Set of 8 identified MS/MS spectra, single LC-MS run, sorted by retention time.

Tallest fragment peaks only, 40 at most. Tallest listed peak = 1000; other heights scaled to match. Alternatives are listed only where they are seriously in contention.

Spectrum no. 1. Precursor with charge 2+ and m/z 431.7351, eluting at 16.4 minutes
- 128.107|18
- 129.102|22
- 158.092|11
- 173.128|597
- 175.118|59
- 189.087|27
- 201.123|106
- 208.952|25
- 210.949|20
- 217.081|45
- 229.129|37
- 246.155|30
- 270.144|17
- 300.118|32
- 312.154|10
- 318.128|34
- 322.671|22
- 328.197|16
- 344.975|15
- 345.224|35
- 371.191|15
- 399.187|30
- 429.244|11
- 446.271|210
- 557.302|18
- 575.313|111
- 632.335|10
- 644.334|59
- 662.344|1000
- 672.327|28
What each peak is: y1 175.118, y2 246.155, y3 345.224, y4 446.271, y5 575.313, y6 662.344, b2 201.123, y1-NH3 158.092, y2-NH3 229.129, y3-NH3 328.197, y4-NH3 429.244, y5-H2O 557.302, y6-H2O 644.334, y6-H2O^2 322.671, b3-H2O 270.144, b4-H2O 399.187, a2 173.128, int(SE-CO) 189.087, int(SE) 217.081, int(SET-H2O) 300.118, int(SET) 318.128
Best candidate: SLSETVAR
Chance of being right: 99%
Monoisotopic mass: 861.4556 Da | Backbone bonds with an ion: 6 of 7 | Protein match: Dynein heavy chain (SS50377_15593, V6LJN2)

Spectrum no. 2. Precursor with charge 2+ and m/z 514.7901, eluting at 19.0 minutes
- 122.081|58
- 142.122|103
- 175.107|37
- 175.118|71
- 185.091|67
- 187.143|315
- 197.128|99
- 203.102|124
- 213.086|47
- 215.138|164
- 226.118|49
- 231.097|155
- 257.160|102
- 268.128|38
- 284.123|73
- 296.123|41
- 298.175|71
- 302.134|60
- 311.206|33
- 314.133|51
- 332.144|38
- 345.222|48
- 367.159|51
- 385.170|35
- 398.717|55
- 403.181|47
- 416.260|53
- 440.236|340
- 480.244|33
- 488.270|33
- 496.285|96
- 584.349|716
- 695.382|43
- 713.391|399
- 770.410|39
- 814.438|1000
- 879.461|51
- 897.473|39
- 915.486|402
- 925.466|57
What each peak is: y1 175.118, y3 345.222, y4 416.260, y5^2 257.160, y6 584.349, y7 713.391, y8 814.438, y9 915.486, b2 215.138, y5-NH3 496.285, y7-H2O 695.382, y8-H2O^2 398.717, y9-H2O 897.473, b2-H2O 197.128, b3-H2O 298.175, a2 187.143, int(TT-CO) 175.107, int(TT-H2O) 185.091, int(TT) 203.102, int(TE-H2O) 213.086, int(PAG) 226.118, int(TE) 231.097, int(TEA-H2O) 284.123, int(TEA) 302.134, int(TTE-H2O) 314.133, int(TTE) 332.144, int(TTEA) 403.181
Best candidate: ITTEAPAGIR
Chance of being right: 99%
Monoisotopic mass: 1027.5662 Da | Backbone bonds with an ion: 8 of 9 | Protein match: Dynein heavy chain (SS50377_14661, V6LX80)

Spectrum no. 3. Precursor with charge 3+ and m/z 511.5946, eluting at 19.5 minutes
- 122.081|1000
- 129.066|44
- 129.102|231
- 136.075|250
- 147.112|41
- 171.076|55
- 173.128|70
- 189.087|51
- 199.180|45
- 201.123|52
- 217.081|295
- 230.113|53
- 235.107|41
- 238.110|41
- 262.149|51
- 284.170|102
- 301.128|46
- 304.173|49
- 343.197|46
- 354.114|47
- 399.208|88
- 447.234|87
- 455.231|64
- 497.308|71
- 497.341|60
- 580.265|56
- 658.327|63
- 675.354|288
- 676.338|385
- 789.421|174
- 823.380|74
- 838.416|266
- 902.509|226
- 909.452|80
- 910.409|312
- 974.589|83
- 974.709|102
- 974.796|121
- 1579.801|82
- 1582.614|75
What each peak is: y1 147.112, y2 284.170, y3 447.234, y5 676.338, y6 789.421, y7 902.509, b2 217.081, y1-H2O 129.102, y5-H2O 658.327, a2 189.087, int(TQL) 343.197, immonium Y 136.075
Best candidate: TDANTQLITQYHK
Chance of being right: 99%
Monoisotopic mass: 1531.7631 Da | Backbone bonds with an ion: 7 of 12 | Protein match: Uncharacterized protein (SS50377_12200, V6M3E1)
Likely also present: LAYYIHSR, 2+, precursor 511.77. Ions: y2 262.149, y3 399.208, y5 675.354, y6 838.416, y7 909.452

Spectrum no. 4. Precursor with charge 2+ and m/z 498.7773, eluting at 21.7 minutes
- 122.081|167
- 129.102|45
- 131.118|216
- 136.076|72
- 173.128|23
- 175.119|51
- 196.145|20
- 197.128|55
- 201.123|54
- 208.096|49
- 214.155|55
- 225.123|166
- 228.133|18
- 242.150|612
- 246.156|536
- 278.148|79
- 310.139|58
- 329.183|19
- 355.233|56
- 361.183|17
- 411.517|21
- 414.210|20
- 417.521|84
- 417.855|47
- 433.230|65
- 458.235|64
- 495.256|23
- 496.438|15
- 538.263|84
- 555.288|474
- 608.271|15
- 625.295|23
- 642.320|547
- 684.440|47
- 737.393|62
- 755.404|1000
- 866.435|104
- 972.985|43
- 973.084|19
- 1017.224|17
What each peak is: y1 175.119, y2 246.156, y3 361.183, y4 458.235, y5 555.288, y5^2 278.148, y6 642.320, y7 755.404, b2 242.150, b3 355.233, y5-NH3 538.263, y6-NH3 625.295, y7-H2O 737.393, y8-NH3 866.435, y8-H2O^2 433.230, b2-NH3 225.123, a2 214.155, int(LS-CO) 173.128, int(LS) 201.123, int(PPD) 310.139, int(QLS) 329.183
Best candidate: LQLSPPDAR
Chance of being right: 99%
Monoisotopic mass: 995.5400 Da | Backbone bonds with an ion: 7 of 8

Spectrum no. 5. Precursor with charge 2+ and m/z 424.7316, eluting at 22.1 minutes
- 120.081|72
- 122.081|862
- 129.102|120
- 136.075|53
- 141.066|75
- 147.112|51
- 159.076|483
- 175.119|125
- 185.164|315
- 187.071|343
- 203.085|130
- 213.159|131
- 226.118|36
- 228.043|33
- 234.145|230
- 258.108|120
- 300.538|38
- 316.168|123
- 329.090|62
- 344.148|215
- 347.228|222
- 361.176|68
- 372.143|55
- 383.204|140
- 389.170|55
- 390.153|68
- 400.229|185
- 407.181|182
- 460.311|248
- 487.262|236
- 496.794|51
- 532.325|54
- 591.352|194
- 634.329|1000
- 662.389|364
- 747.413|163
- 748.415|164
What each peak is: y1 147.112, y2 234.145, y3 347.228, y4 460.311, y5 591.352, y6 662.389, b2 187.071, b3 258.108, y1-H2O 129.102, a2 159.076, int(AMI) 316.168
Best candidate: DAAMILSK
Chance of being right: 99%
Monoisotopic mass: 847.4473 Da | Backbone bonds with an ion: 6 of 7 | Protein match: Large ribosomal subunit protein uL4 (SS50377_18866, V6LLG6)

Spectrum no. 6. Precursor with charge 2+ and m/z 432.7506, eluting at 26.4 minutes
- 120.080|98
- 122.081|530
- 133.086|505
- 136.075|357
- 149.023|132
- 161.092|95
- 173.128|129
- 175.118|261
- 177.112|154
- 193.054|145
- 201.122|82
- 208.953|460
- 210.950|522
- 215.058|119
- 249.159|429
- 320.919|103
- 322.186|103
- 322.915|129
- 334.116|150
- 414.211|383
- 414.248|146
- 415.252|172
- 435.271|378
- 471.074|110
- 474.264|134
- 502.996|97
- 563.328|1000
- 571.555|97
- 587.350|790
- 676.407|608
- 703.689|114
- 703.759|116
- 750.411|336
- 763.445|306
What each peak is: y1 175.118, y2 322.186, y3 435.271, y4 563.328, y5 676.407, y6 763.445, a2 161.092, immonium F 120.080
Best candidate: TSIQLFR
Chance of being right: 99%
Monoisotopic mass: 863.4865 Da | Backbone bonds with an ion: 6 of 6 | Protein match: DNA-directed RNA polymerase subunit (SS50377_14760, V6LKV8)

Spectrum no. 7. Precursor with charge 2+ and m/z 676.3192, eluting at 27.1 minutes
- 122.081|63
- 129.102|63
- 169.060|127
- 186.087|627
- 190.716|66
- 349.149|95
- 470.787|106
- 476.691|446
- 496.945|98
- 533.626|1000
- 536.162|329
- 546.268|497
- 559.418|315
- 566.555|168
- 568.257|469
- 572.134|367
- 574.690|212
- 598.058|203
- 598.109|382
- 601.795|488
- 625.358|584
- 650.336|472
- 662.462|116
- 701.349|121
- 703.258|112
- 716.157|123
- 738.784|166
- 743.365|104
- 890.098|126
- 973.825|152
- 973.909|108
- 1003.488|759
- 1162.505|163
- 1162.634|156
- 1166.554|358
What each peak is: y6 743.365, y8 1003.488, y9 1166.554, b2 186.087, b3 349.149, y1-H2O 129.102, b2-NH3 169.060
Best candidate: GQYPYFFNSTK
Chance of being right: 90%
Monoisotopic mass: 1350.6245 Da | Backbone bonds with an ion: 3 of 10

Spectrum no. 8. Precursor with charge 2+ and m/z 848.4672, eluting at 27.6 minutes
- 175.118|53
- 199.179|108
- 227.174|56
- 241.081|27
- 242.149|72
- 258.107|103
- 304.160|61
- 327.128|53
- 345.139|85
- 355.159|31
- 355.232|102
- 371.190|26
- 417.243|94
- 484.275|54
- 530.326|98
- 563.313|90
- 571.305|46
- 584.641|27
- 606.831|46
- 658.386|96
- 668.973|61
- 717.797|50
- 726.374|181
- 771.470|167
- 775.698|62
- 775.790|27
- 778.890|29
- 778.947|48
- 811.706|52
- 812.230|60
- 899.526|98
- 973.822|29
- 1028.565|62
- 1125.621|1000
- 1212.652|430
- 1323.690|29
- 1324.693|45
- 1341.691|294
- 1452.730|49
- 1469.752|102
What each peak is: y1 175.118, y2 304.160, y3 417.243, y4 530.326, y5 658.386, y6 771.470, y7 899.526, y8 1028.565, y9 1125.621, y9^2 563.313, y10 1212.652, y10^2 606.831, y11 1341.691, y12 1469.752, b2 227.174, b3 355.232, b4 484.275, b5 571.305, y11-H2O 1323.690, y12-NH3 1452.730, y12-H2O^2 726.374, a2 199.179, int(LQ) 242.149, int(QE) 258.107, int(QES-H2O) 327.128, int(QES) 345.139, int(PEQ) 355.159, int(LQE) 371.190, y11-H2O isotope 1324.693
Best candidate: LLQESPEQLQIIER
Chance of being right: 99%
Monoisotopic mass: 1694.9203 Da | Backbone bonds with an ion: 12 of 13

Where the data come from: The origin of the sample is Spironucleus salmonicida. Sample details: extract: native anti-HA co-immunoprecipitation eluate. Cleaved with trypsin. The instrument used was Orbitrap Fusion Lumos.